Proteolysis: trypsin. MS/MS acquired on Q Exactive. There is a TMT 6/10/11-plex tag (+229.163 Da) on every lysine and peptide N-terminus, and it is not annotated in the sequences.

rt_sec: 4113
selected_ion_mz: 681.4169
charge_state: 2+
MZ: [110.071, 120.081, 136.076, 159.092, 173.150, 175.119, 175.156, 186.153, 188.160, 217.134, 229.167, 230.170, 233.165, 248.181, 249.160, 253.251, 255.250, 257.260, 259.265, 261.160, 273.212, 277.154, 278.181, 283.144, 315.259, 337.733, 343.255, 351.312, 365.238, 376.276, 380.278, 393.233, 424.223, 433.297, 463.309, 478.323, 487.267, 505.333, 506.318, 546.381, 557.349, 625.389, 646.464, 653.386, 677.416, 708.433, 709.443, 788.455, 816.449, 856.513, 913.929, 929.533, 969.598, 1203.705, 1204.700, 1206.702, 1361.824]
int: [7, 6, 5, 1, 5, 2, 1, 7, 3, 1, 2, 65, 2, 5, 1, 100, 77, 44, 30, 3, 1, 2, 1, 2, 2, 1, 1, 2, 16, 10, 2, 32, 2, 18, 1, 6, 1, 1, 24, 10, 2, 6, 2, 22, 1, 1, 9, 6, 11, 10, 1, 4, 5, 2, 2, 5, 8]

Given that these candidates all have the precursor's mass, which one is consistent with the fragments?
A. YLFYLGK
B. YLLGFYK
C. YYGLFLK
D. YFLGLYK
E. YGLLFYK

Option A: YLFYLGK. Matched b and y ion counts: 11 for A, 5 for B, 3 for C, 5 for D and 3 for E.

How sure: 0.99
Fragment annotation:
- 230.170: tag ion
- 393.233: b1
- 506.318: b2
- 653.386: b3
- 433.297: y2
- 365.238: a1
- 816.449: b4
- 856.513: y5
- 376.276: y1
- 546.381: y3
- 709.443: y4
- 1361.824: precursor
- 625.389: a3
- 788.455: a4
- 478.323: a2
- 120.081: immonium F
- 969.598: y6
- 136.076: immonium Y
- 929.533: b5
- 424.223: int LFY